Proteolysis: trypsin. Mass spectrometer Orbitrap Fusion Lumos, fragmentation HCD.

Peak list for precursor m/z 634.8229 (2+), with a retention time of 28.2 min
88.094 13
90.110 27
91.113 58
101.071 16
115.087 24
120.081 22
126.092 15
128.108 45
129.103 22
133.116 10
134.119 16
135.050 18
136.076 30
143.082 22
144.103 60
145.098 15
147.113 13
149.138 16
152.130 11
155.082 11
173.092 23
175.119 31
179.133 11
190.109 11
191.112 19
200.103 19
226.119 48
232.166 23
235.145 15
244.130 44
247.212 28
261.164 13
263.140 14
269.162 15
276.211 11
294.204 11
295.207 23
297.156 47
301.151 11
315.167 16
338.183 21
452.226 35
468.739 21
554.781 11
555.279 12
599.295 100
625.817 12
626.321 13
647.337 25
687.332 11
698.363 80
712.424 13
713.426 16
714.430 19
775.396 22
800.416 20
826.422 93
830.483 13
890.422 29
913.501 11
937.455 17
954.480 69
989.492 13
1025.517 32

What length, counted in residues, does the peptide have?
A total of 11 residues.

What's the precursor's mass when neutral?
It comes to 1267.631 Da, via (m/z − 1.00728) × 2.

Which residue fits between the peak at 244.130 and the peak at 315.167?
The peaks are 71.037 apart, matching alanine (A) with residue mass 71.037.

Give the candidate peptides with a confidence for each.
AATAQQVFNYR (99%)

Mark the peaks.
101.07 → immonium Q
115.09 → a2
120.08 → immonium F
136.08 → immonium Y
143.08 → b2
145.10 → int. AT-CO
155.08 → int. AT-H2O
173.09 → int. AT
175.12 → y1
200.10 → int. AQ
226.12 → b3-H2O
244.13 → b3
297.16 → b4-H2O
301.15 → int. TAQ
315.17 → b4
338.18 → y2
452.23 → y3
554.78 → y9-H2O(2+)
555.28 → y9-NH3(2+)
599.30 → y4
625.82 → p-H2O(2+)
626.32 → p-H2O(2+) iso1
698.36 → y5
826.42 → y6
937.46 → y7-NH3
954.48 → y7
1025.52 → y8